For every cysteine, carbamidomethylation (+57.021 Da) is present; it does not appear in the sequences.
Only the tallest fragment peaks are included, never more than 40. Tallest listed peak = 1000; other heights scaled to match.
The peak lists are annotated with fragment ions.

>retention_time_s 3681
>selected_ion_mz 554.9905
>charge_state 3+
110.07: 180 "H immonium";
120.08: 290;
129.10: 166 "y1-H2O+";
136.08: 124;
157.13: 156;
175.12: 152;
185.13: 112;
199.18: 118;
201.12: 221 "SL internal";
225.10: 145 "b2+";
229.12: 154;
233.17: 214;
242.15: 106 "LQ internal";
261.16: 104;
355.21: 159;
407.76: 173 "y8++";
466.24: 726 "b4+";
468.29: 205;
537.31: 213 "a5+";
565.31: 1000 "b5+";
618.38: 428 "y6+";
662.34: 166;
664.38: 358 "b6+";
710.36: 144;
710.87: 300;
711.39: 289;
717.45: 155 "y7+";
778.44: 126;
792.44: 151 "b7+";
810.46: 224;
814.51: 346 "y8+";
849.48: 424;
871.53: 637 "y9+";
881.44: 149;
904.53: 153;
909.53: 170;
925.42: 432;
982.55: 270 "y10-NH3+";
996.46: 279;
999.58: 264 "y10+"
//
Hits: {"HSLQVVQGPVTLVASK": "99%"}
Mods: none
Precursor error: +1.9 ppm
Matched intensity: 54%
Bond coverage: 8 of 15
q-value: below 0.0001
Taxon: Toxoplasma gondii
Precursor neutral mass: 1661.950 Da
Order not shown by the fragments: H1-S2, L3-Q4, T11-K16

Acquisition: The analysed material came from Toxoplasma gondii ME49. Sample details: strain: ME49; extract: in-gel tryptic digest. The enzyme used for digestion was trypsin. Instrument for these spectra: Orbitrap Eclipse.